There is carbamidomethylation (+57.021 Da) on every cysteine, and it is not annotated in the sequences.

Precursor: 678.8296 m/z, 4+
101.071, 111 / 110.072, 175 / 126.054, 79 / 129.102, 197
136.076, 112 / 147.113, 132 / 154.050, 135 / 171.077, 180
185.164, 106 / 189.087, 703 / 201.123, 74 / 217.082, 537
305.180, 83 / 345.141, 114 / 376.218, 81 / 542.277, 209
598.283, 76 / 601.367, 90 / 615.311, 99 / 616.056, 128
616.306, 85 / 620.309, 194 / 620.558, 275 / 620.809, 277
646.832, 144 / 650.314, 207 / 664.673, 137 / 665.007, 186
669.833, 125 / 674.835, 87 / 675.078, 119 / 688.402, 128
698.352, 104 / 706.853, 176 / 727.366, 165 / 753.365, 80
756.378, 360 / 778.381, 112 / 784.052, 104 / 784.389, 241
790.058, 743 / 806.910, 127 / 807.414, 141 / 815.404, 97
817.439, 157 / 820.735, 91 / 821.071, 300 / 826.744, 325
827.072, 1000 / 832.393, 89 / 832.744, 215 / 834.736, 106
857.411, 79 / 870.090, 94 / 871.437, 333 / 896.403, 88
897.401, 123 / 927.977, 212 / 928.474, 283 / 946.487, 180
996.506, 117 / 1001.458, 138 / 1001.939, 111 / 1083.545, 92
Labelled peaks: y1 = 147.113 | y3 = 305.180 | y4 = 376.218 | y6 = 601.367 | y6+++ = 201.123 | y7 = 688.402 | y8 = 817.439 | y9 = 946.487 | y10 = 1083.545 | y10++ = 542.277 | y12++ = 650.314 | y13++ = 706.853 | y15++ = 806.910 | y16++ = 871.437 | y17++ = 927.977 | y18++ = 996.506 | y18+++ = 664.673 | y19+++ = 698.352 | y20+++ = 727.366 | y21+++ = 756.378 | y22+++ = 790.058 | y23+++ = 832.744 | b2 = 217.082 | b3 = 345.141 | y1-H2O = 129.102 | y9-H2O = 928.474 | y11-NH3++ = 598.283 | a2 = 189.087 | Imm-Q = 101.071 | Imm-H = 110.072 | y18+++ M+1 = 665.007 | y15++ M+1 = 807.414
Sequences that fit:
* SEQTSSTHIESILSEHEESPKAGTK (almost certain, 99%)
Bonds covered: 19 of 24; Measured neutral mass: 2711.289 Da

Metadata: Sample conditions: run type: standard. Spectra were acquired by HCD fragmentation. Origin: chemical peptide synthesis.